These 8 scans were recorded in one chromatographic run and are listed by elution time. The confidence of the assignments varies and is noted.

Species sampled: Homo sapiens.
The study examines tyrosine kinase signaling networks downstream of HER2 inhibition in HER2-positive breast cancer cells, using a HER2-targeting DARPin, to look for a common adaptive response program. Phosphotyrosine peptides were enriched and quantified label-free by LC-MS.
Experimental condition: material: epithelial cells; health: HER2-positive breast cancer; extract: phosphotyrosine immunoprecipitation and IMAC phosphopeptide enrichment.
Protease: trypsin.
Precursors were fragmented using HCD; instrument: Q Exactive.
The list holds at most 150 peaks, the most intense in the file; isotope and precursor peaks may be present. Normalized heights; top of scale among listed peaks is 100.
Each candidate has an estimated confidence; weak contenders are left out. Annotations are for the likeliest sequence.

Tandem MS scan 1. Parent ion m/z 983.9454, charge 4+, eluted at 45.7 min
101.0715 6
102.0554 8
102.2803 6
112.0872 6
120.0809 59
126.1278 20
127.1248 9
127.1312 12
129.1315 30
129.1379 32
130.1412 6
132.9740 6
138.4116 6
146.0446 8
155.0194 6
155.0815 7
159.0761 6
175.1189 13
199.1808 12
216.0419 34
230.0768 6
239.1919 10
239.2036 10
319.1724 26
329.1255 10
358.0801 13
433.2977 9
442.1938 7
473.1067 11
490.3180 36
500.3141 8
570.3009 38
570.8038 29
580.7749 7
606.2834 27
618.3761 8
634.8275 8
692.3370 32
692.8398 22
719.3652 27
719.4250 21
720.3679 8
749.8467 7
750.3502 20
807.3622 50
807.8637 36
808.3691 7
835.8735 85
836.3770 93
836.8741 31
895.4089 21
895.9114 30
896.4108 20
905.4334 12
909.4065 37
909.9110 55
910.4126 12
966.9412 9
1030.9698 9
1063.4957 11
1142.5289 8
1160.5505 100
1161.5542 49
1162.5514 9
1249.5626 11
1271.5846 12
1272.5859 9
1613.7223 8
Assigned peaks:
101.07 imm. Q
102.06 imm. E
112.09 imm. R-NH3
120.08 imm. F
126.13 reporter ion
127.12 reporter ion
127.13 reporter ion
129.13 reporter ion
129.14 reporter ion
130.14 reporter ion
155.08 int(PG)
159.08 int(GT)
175.12 y_1
216.04 imm. Y(ph)
230.08 int(DN)
319.17 y_3
358.08 int(NY[Phospho])
442.19 int(PGTGE)
473.11 int(DNY[Phospho])
500.31 b_3
570.30 b_9^2
570.80 b_9^2 isotope
580.77 y_12^2
606.28 y_6
634.83 b_10^2
692.34 b_11^2
692.84 b_11^2 isotope
719.37 y_7
720.37 y_7 isotope
749.85 b_12^2
807.36 b_13^2
807.86 b_13^2 isotope
808.37 b_13^2 2nd isotope
835.87 b_14^2
836.38 b_14^2 isotope
836.87 b_14^2 2nd isotope
905.43 y_9
909.41 b_15^2
909.91 b_15^2 isotope
910.41 b_15^2 2nd isotope
1063.50 y_11
1142.53 y_12-H2O
1160.55 y_12
1161.55 y_12 isotope
1162.55 y_12 2nd isotope
1271.58 y_13-NH3
1272.59 y_13-NH3 isotope
1613.72 b_13
Top candidate: [TMT6plex]-GGRPQVAEDEDDDGFIEDNY[Phospho]IQPGTGELGTEGSR
Reliability: 90%
Formula: C158[13C]4H248N44[15N]O67P
Calculated monoisotopic mass: 3931.7224 Da

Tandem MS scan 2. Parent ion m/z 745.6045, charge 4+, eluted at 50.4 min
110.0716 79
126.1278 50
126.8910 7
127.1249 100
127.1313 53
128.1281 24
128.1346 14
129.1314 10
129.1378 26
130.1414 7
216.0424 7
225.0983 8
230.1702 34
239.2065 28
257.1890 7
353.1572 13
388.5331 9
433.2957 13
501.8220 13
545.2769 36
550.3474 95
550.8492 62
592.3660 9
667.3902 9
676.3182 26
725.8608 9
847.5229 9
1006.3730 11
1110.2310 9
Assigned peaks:
110.07 imm. H
126.13 reporter ion
127.12 reporter ion
127.13 reporter ion
128.13 reporter ion
128.13 reporter ion
129.13 reporter ion
129.14 reporter ion
130.14 reporter ion
216.04 imm. Y(ph)
225.10 int(SH)
230.17 intact tag
353.16 int(QSH)
433.30 y_2
501.82 y_5^2
545.28 b_3
550.35 y_6^2
550.85 y_6^2 isotope
676.32 b_4
1006.37 b_6
Top candidate: [TMT6plex]-AEDMY[Phospho]SAQSHQAAT[Phospho]PPK[TMT6plex]DGK[TMT6plex]
Reliability: 45%
Alternative assignments: [TMT6plex]-AEDMY[Phospho]SAQS[Phospho]HQAATPPK[TMT6plex]DGK[TMT6plex] (15%); [TMT6plex]-AEDMYS[Phospho]AQSHQAAT[Phospho]PPK[TMT6plex]DGK[TMT6plex] (10%); [TMT6plex]-AEDMY[Phospho]S[Phospho]AQSHQAATPPK[TMT6plex]DGK[TMT6plex] (5%)

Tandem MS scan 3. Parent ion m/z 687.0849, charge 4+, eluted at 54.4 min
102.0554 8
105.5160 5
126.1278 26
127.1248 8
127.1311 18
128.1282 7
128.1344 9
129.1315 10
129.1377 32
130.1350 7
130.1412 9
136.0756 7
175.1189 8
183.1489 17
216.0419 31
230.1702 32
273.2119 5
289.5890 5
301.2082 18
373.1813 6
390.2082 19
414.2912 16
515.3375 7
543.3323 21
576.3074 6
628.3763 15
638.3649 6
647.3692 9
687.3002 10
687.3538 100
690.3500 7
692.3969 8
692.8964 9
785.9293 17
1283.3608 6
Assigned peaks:
102.06 imm. E
126.13 reporter ion
127.12 reporter ion
127.13 reporter ion
128.13 reporter ion
128.13 reporter ion
129.13 reporter ion
129.14 reporter ion
130.14 reporter ion
130.14 reporter ion
136.08 imm. Y
175.12 y_1
216.04 imm. Y(ph)
230.17 intact tag
273.21 a_1
301.21 b_1
373.18 y_3-NH3
390.21 y_3
414.29 b_2
515.34 a_3
543.33 b_3
576.31 y_5
690.35 y_6
692.40 b_8^2
692.90 b_8^2 isotope
Top candidate: [TMT6plex]-AIEPQK[TMT6plex]EEADENY[Phospho]NSVNTR
Reliability: 90%
Formula: C107[13C]8H184N29[15N]2O44P
Calculated monoisotopic mass: 2744.3060 Da

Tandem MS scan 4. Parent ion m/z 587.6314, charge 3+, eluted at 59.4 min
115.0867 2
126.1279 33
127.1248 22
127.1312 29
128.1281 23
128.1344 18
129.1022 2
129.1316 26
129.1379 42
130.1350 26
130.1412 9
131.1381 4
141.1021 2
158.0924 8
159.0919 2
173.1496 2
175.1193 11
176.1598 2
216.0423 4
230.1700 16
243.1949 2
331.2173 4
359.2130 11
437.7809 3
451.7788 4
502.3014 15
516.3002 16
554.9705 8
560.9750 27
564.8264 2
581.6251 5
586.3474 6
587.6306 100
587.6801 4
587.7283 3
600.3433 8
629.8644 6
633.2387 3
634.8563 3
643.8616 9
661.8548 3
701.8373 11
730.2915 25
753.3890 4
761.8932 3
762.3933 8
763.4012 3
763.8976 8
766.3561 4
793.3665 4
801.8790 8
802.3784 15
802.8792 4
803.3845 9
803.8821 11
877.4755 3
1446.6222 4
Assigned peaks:
126.13 reporter ion
127.12 reporter ion
127.13 reporter ion
128.13 reporter ion
128.13 reporter ion
129.13 reporter ion
129.14 reporter ion
130.14 reporter ion
130.14 reporter ion
131.14 reporter ion
158.09 y_1-NH3
159.09 imm. W
175.12 y_1
216.04 imm. Y(ph)
230.17 intact tag
331.22 a_1
359.21 b_1
451.78 b_3^2
516.30 b_4^2
554.97 precursor-H3PO4^3
564.83 b_5^2
581.63 precursor-H2O^3
587.63 precursor^3
600.34 b_6^2
633.24 y_5
634.86 b_7-H2O^2
643.86 b_7^2
701.84 y_9^2
730.29 y_6
Top candidate: [TMT6plex]-EWK[TMT6plex]EPASY[Phospho]GR
Reliability: 95%
Alternative assignments: [TMT6plex]-EWK[TMT6plex]EPAS[Phospho]YGR (5%)
Formula: C71[13C]8H120N17[15N]2O24P
Calculated monoisotopic mass: 1759.8700 Da

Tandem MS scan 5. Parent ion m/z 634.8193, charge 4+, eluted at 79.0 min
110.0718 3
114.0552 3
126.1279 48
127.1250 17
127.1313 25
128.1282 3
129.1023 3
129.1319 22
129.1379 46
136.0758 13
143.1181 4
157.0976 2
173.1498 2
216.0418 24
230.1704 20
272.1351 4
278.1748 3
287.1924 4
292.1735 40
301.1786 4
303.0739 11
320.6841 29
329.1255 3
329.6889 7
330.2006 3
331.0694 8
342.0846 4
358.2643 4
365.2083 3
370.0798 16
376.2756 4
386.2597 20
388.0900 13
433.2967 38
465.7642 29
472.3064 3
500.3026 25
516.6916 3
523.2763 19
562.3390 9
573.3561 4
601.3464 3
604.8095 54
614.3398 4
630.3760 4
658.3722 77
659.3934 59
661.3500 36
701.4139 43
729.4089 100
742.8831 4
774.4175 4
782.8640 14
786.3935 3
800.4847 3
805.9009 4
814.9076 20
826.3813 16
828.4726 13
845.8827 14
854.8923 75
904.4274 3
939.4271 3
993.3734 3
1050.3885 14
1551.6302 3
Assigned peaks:
126.13 reporter ion
127.13 reporter ion
127.13 reporter ion
128.13 reporter ion
129.10 int(VG-CO)
129.13 reporter ion
129.14 reporter ion
136.08 imm. Y
157.10 int(VG)
216.04 imm. Y(ph)
230.17 intact tag
272.14 int(DR)
287.19 b_1
303.07 int(SY[Phospho]-CO)
330.20 y_4^2
331.07 int(SY[Phospho])
358.26 a_2
370.08 int(GSY[Phospho]-H2O)
376.28 y_1
386.26 b_2
388.09 int(GSY[Phospho])
433.30 y_2
465.76 y_6^2
472.31 a_3
500.30 b_3
523.28 y_7^2
562.34 y_3
573.36 a_4
601.35 b_4
604.81 y_8^2
630.38 a_5
658.37 b_5
659.39 y_4
661.35 y_9^2
701.41 a_6
729.41 b_6
774.42 y_5
782.86 y_10^2
800.48 a_7
826.38 y_11^2
828.47 b_7
845.88 y_12-H2O^2
854.89 y_12^2
904.43 y_13^2
939.43 b_15^2
Top candidate: [TMT6plex]-GVNTGAVGSY[Phospho]IYDRDPEGK[TMT6plex]
Reliability: 60%
Alternative assignments: [TMT6plex]-GVNTGAVGS[Phospho]YIYDRDPEGK[TMT6plex] (40%)

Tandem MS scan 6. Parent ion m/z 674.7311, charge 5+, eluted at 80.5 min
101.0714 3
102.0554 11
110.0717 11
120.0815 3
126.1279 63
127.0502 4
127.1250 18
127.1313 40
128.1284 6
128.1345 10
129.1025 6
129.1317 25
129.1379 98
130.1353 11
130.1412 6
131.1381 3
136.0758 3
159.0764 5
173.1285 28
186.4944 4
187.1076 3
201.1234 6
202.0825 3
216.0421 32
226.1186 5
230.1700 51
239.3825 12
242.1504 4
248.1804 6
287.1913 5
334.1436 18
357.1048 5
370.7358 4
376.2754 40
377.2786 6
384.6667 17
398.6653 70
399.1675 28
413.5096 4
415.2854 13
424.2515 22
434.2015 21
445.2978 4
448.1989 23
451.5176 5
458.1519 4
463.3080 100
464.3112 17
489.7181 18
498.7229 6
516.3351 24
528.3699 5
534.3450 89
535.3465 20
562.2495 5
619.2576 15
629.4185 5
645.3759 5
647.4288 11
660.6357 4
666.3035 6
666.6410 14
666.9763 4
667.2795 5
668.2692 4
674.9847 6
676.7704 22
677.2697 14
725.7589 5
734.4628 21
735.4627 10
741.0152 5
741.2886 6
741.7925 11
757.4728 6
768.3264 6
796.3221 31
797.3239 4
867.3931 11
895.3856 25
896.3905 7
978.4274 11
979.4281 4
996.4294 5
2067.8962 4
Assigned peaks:
101.07 imm. Q
102.06 imm. E
110.07 imm. H
126.13 reporter ion
127.13 reporter ion
127.13 reporter ion
128.13 reporter ion
128.13 reporter ion
129.13 reporter ion
129.14 reporter ion
130.14 reporter ion
130.14 reporter ion
131.14 reporter ion
136.08 imm. Y
159.08 int(TG)
173.13 int(VT-CO)
187.11 int(VS)
201.12 int(VT)
202.08 int(GSG)
216.04 imm. Y(ph)
230.17 intact tag
242.15 int(LQ)
287.19 b_1
334.14 b_3^2
376.28 y_1
377.28 y_1 isotope
398.67 b_4^2
399.17 b_4^2 isotope
415.29 int(GK[TMT6plex])
424.25 b_2
445.30 y_2-H2O
448.20 b_5^2
463.31 y_2
464.31 y_2 isotope
489.72 b_6-H2O^2
498.72 b_6^2
516.34 y_3-H2O
528.37 int(GK[TMT6plex]L)
534.35 y_3
535.35 y_3 isotope
619.26 b_9-H3PO4^2
629.42 y_4-H2O
645.38 int(ETGK[TMT6plex])
647.43 y_4
667.28 b_3
676.77 b_10-H3PO4^2
677.27 b_10-H3PO4^2 isotope
725.76 b_10^2
734.46 y_5
735.46 y_5 isotope
741.29 b_11-H3PO4^2
768.33 a_4
796.32 b_4
797.32 b_4 isotope
867.39 a_5
895.39 b_5
896.39 b_5 isotope
978.43 b_6-H2O
979.43 b_6-H2O isotope
996.43 b_6
Top candidate: [TMT6plex]-GHY[Phospho]EVTGS[Phospho]DDETGK[TMT6plex]LQGSGVSLASK[TMT6plex]
Reliability: 90%
Alternative assignments: [TMT6plex]-GHY[Phospho]EVT[Phospho]GSDDETGK[TMT6plex]LQGSGVSLASK[TMT6plex] (5%)
Formula: C129[13C]12H230N33[15N]3O54P2
Calculated monoisotopic mass: 3368.6147 Da

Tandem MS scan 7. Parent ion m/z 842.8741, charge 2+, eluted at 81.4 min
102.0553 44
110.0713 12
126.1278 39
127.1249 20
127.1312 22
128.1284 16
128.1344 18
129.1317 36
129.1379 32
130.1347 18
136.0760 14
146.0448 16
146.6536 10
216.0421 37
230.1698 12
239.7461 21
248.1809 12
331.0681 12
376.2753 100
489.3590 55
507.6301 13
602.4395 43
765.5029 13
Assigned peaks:
126.13 reporter ion
127.12 reporter ion
127.13 reporter ion
128.13 reporter ion
128.13 reporter ion
129.13 reporter ion
129.14 reporter ion
130.13 reporter ion
136.08 imm. Y
216.04 imm. Y(ph)
230.17 intact tag
376.28 y_1
489.36 y_2
602.44 y_3
765.50 y_4
Top candidate: [Acetyl]-MTDGDY[Phospho]DYLIK[TMT6plex]
Reliability: 65%
Alternative assignments: [Acetyl]-MT[Phospho]DGDYDYLIK[TMT6plex] (15%)

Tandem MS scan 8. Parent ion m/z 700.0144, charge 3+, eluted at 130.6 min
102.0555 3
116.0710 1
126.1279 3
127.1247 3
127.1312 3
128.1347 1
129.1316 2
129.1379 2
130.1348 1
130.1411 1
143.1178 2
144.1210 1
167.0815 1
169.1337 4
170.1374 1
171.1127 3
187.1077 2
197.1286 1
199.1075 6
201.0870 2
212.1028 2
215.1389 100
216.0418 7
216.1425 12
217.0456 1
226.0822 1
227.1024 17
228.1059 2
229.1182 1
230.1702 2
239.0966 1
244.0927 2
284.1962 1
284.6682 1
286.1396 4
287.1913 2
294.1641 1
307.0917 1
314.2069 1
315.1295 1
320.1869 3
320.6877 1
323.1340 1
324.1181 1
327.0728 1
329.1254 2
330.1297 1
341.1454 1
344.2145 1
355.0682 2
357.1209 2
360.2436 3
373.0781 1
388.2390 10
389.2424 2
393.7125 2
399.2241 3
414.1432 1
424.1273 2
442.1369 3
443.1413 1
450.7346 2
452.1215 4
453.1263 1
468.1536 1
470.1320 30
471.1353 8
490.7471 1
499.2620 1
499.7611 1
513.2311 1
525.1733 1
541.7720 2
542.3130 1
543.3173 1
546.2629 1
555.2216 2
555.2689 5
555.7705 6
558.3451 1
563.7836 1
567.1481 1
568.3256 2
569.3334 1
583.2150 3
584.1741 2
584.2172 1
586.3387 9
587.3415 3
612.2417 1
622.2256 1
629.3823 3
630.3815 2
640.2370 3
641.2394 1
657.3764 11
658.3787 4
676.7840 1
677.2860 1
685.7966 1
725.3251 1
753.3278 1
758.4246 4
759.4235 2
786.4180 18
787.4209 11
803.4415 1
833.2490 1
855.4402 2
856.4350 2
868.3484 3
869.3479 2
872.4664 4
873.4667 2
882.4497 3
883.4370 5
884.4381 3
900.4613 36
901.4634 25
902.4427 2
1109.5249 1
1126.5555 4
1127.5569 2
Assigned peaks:
126.13 reporter ion
127.12 reporter ion
127.13 reporter ion
128.13 reporter ion
129.13 reporter ion
129.14 reporter ion
130.13 reporter ion
130.14 reporter ion
187.11 y_3^2
287.19 b_1
450.73 y_8^2
490.75 y_9-NH3^2
499.26 y_9^2
555.27 y_10-NH3^2
555.77 y_10-NH3^2 isotope
563.78 y_10^2
725.33 y_13^2
882.45 y_8-H2O
883.44 y_8-NH3
884.44 y_8-NH3 isotope
900.46 y_8
901.46 y_8 isotope
1109.52 y_10-NH3
1126.56 y_10
1127.56 y_10 isotope
Top candidate: [TMT6plex]-GNFTGS[Phospho]VEPEPSTLTPR
Reliability: 30%
Alternative assignments: [TMT6plex]-GNFT[Phospho]GSVEPEPSTLTPR (25%)